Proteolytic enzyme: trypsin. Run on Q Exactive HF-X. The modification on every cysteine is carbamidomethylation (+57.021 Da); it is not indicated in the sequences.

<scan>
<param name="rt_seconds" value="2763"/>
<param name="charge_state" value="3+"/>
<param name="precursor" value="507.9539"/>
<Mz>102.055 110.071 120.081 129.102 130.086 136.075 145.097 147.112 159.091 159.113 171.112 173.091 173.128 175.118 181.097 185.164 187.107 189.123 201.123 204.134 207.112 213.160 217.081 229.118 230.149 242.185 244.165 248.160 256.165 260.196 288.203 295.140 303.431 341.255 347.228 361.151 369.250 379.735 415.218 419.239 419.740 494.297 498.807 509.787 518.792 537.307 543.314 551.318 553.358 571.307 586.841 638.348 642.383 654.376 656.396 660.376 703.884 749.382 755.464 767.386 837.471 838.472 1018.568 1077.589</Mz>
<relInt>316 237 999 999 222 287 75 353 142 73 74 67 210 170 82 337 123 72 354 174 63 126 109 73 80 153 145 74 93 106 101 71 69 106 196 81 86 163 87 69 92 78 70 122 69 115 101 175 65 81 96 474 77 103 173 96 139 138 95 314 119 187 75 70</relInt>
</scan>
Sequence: IKVLSDVESGFSLK (very high)
Formula: C69H116N16O22
Precursor error: -3.4 ppm
Share of listed intensity explained: 47%
Cleavages seen: 10 of 13
Measured neutral mass: 1520.840 Da
Order taken from the database: I1-K2, L4-D6
Explained peaks:
mz,ion
102.06,imm E
120.08,imm F
129.10,y1-H2O+
130.09,y1-NH3+
147.11,y1+
242.19,b2+
260.20,y2+
341.26,b3+
347.23,y3+
415.22,int VLSD
494.30,y4+
551.32,y5+
638.35,y6+
656.40,b6+
749.38,y7-H2O+
755.46,b7+
767.39,y7+